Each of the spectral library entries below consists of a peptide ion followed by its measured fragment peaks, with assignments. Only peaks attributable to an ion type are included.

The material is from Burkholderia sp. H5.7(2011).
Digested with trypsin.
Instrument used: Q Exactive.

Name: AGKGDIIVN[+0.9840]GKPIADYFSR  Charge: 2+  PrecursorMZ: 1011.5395
175.119  14.19% "y(1)", 186.122  4.50% "int. GK", 286.141  8.22% "int. GDI", 399.223  5.59% "int. GDII", 429.208  36.10% "b(5)", 514.298  17.65% "a(6)", 542.292  47.30% "b(6)", 572.283  45.42% "y(4)",
627.379  15.85% "a(7)", 655.376  51.32% "b(7)", 754.444  40.51% "b(8)", 758.345  7.25% "y(6)", 797.428  8.38% "y(14) 2+", 869.472  40.86% "b(9)", 968.481  52.99% "y(8)", 1002.519  23.60% "prec-H2O 2+",
1096.578  6.57% "y(9)", 1153.596  83.53% "y(10)", 1246.705  5.63% "b(13)-H2O", 1268.624  100.00% "y(11)", 1367.692  62.30% "y(12)", 1480.774  39.68% "y(13)"
Match probability: 99%